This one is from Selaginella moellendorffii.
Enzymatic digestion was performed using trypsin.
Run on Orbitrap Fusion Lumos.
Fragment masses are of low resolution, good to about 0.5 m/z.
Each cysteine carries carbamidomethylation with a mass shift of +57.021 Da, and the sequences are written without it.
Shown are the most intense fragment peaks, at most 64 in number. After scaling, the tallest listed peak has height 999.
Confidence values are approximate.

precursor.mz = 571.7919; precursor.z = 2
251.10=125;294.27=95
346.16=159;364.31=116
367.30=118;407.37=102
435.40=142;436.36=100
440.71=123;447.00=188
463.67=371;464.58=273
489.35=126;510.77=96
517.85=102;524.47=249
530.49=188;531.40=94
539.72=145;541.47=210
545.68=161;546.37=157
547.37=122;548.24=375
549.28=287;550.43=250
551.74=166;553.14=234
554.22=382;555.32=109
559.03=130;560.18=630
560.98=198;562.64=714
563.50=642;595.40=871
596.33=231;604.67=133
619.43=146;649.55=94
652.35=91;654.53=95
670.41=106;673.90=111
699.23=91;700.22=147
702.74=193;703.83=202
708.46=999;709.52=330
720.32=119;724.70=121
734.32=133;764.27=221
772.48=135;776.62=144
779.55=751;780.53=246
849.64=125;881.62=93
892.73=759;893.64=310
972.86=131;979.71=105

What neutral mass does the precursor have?
First m/z − 1.00728, then × 2: 1141.569 Da.

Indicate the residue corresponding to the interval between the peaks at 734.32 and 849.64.
The interval measures 115.32 and matches aspartate (D), residue mass 115.03.

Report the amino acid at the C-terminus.
Lysine [K].

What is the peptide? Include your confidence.
1. YSLALADDFK (confident)

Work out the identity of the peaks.
251.10 = b2, 294.27 = y2, 364.31 = b3, 407.37 = a4, 435.40 = b4, 447.00 = y8 2+, 524.47 = y4, 530.49 = b5-H2O, 548.24 = b5, 562.64 = precursor-H2O 2+, 595.40 = y5, 596.33 = y5 iso1, 619.43 = b6, 708.46 = y6, 709.52 = y6 iso1, 734.32 = b7, 779.55 = y7, 780.53 = y7 iso1, 849.64 = b8, 892.73 = y8, 893.64 = y8 iso1, 979.71 = y9

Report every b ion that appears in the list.
b2, b3, b4, b5, b6, b7 and b8.

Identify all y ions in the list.
y2, y4, y5, y6, y7, y8 and y9.

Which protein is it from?
phosphoglucomutase (alpha-D-glucose-1,6-bisphosphate-dependent) (SELMODRAFT_81154, D8R0Q3), residues 471 to 480 (other genes whose proteins hold it: 1).

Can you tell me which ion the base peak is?
Peak m/z 708.46 -> y6: the last 6 residues (LADDFK), charge 1+.